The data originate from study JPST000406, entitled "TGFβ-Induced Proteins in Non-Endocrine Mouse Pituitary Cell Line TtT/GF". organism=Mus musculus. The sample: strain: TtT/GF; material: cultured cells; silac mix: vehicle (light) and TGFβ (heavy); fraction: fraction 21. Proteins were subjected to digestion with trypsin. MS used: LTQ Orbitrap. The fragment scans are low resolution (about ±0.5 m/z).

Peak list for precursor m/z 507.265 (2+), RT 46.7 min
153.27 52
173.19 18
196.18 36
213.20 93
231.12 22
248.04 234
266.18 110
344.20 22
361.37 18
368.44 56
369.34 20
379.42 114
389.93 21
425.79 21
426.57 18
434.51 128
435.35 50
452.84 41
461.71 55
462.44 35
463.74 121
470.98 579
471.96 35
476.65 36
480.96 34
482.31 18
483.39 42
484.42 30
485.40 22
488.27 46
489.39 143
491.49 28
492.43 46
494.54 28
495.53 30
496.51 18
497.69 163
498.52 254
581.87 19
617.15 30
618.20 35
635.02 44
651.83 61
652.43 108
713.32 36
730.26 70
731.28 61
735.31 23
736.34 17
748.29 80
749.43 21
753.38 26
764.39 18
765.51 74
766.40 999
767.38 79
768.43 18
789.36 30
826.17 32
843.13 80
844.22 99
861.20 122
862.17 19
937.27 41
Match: SC(cam)NC(cam)LLLK(+6)
Reliability: 0.99
Other possibilities: -
Mods: carbamidomethylation on C2, carbamidomethylation on C4 and a heavy SILAC label on K8 | Chemical formula: C35[13C]6H74N12O13S2 | Monoisotopic mass: 1012.5141 Da | Explained intensity: 45% | Backbone bonds with an ion: 6 of 7 | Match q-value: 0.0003 | Protein: Alpha-enolase (Eno1, P17182) | Location: 336-343 | Precursor neutral mass: 1012.515 Da | Residues the ladder does not order: L7-K8
Peaks accounted for: 248.04 -> b2, 266.18 -> y2, 344.20 -> b3-18, 379.42 -> y3, 463.74 -> y7^2, 492.43 -> y4, 498.52 -> precursor-18^2, 617.15 -> b5-18, 618.20 -> b5-17, 652.43 -> y5, 730.26 -> b6-18, 748.29 -> b6, 766.40 -> y6, 767.38 -> y6 M+1